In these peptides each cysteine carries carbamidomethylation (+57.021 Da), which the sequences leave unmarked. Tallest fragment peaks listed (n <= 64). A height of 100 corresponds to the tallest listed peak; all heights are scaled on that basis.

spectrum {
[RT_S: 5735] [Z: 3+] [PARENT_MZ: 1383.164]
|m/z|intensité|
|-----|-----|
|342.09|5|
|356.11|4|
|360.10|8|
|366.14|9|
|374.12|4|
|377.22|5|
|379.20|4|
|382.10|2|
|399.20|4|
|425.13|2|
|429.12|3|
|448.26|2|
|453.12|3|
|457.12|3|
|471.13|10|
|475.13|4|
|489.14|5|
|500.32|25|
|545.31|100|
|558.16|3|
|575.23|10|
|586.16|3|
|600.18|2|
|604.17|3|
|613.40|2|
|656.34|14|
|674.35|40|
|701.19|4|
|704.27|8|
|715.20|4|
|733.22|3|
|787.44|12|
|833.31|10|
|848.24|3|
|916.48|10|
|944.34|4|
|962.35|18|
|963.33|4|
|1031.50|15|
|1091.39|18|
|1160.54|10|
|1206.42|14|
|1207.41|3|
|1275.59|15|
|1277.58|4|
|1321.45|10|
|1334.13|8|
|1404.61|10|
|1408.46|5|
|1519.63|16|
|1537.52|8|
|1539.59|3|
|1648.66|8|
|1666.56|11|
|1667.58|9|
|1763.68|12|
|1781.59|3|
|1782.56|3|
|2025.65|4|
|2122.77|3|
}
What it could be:
1. KEDSDEEEEDDSEEDDEDDEDEDEDEDEIEPAVMK, 0.99
Elemental formula: C160H235N37O90S
Share of listed intensity explained: 78%
Cleavages seen: 25 of 34
Measured neutral mass: 4146.470 Da
Residues the ladder does not order: K1-D5, D16-E17, D18-E20, V33-K35
Peaks accounted for:
- 545.31: y5
- 674.35: y6
- 962.35: b8
- 1091.39: b9
- 1519.63: y13
- 1275.59: y11
- 1031.50: y9
- 1206.42: b10
- 656.34: y6-H2O
- 1763.68: y15
- 787.44: y7
- 1666.56: b14
- 1321.45: b11
- 1404.61: y12
- 575.23: b5
- 916.48: y8
- 833.31: b7
- 1160.54: y10
- 704.27: b6
- 1537.52: b13
- 360.10: internal EDD
- 1648.66: y14
- 1408.46: b12
- 377.22: y3
- 489.14: internal EEDD
- 342.09: internal EDD-H2O
- 356.11: internal DEE-H2O
- 475.13: internal DDED
- 2025.65: b17
- 944.34: b8-H2O
- 374.12: internal DEE
- 399.20: internal PAVM
- 2122.77: y18
- 1781.59: b15
- 448.26: y4

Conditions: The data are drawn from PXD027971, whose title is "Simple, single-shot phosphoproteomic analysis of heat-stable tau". Species in the dataset: Macaca mulatta and Rattus norvegicus. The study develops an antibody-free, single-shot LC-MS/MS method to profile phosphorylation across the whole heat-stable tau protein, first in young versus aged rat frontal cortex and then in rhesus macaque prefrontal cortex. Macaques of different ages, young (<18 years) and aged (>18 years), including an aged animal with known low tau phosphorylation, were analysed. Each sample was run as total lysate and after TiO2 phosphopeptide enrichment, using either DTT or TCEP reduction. Sample conditions: material: dorsolateral prefrontal cortex; time: 19.5 years of age; age group: aged, low tau phosphorylation; extract: heat-stable fraction, TiO2 phosphopeptide enrichment. The protease used was trypsin. What were the spectra measured on? Q Exactive.